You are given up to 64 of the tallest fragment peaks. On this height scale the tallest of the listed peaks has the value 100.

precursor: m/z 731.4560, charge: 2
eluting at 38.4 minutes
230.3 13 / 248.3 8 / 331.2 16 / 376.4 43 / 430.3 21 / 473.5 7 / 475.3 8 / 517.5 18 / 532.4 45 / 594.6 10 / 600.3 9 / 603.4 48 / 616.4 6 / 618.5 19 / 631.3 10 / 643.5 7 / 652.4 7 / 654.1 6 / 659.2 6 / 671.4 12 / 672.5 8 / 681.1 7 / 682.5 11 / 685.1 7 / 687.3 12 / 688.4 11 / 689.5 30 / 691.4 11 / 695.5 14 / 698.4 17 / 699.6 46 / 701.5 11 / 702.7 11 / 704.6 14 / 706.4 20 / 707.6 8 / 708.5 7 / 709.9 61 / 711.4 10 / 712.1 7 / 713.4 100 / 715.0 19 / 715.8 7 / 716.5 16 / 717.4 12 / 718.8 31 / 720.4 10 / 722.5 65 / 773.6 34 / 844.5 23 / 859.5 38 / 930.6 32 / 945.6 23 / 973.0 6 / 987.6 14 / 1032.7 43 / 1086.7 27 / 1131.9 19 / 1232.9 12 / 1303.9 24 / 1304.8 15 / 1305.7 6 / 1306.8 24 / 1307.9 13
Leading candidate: (tmt)-TVSTAK(ac)AGVK(tmt)
Match probability: 99%
Mods: a TMT 6/10/11-plex tag on the N-terminus, acetylation on K6 and a TMT 6/10/11-plex tag on K10; Error: +0.4 ppm; Share of listed intensity explained: 47%; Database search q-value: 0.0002; From protein: PHD finger protein 3 (PHF3, Q92576); Residues: 165-174
Fragment matches:
331.2 → b(1)
376.4 → y(1)
430.3 → b(2)
473.5 → y(7)^2
475.3 → y(2)
517.5 → b(3)
532.4 → y(3)
600.3 → b(4)-H2O
603.4 → y(4)
618.5 → b(4)
671.4 → b(5)-H2O
689.5 → b(5)
722.5 → parent-H2O^2
773.6 → y(5)
844.5 → y(6)
859.5 → b(6)
930.6 → b(7)
945.6 → y(7)
987.6 → b(8)
1032.7 → y(8)
1086.7 → b(9)
1131.9 → y(9)

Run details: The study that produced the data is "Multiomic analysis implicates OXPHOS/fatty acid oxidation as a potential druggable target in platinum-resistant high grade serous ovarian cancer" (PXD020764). Sampled organism(s): Homo sapiens. Conditions of this sample: material: cells; health: high grade serous ovarian cancer; extract: acetyl-lysine peptide enrichment (acetylome); multiplexed conditions: cell line pairs (platinum-sensitive and resistant), carboplatin 8 h, 24 h or vehicle, plus bridge channel. Protease used: trypsin. For these measurements the instrument was Orbitrap Fusion and fragmentation was done by CID. MS2 resolution: low (0.5 m/z tolerance).